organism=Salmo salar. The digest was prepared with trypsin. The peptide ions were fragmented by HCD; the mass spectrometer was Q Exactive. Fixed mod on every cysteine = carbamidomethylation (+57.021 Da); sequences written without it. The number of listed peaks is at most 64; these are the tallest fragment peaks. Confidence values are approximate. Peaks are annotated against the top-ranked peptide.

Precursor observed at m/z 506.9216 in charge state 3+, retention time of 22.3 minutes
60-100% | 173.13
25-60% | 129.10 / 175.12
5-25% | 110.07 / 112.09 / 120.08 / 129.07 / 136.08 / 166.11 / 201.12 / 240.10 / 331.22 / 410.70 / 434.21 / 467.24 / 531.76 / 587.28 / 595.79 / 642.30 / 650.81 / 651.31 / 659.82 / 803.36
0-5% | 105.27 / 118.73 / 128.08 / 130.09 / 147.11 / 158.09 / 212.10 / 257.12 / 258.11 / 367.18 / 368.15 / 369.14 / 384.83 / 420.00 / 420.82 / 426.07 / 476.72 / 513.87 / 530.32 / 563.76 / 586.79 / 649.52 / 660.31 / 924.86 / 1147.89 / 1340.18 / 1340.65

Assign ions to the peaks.
- y1+ +R, 175.12
- y2+ +R, 331.22
- y2++, 166.11
- y6++, 367.18
- y7++ +S, 410.70
- y8++ +L, 467.24
- y9++ +E, 531.76
- y10++ +Q, 595.79
- y11++ +Q, 659.82
- b2+ +SL, 201.12
- y1-NH3+, 158.09
- y7-NH3+, 803.36
- y10-H2O++, 586.79
- y10-NH3++, 587.28
- y11-NH3++, 651.31
- a2+, 173.13
- int. QE-H2O, 240.10
- int. QQ, 257.12
- int. QE, 258.11
- R-NH3 immonium, 112.09

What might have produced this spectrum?
SLQQELSAESDRR
Match confidence: 0.99

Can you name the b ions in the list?
b2.

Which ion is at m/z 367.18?
At m/z 367.18 the ion is y6++, which denotes the last 6 residues (AESDRR), charge 2+.

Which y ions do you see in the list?
y1, y2, y6, y7, y8, y9, y10 and y11.

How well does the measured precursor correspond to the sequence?
Since the calculated m/z is 506.9217, the error works out to -0.3 ppm.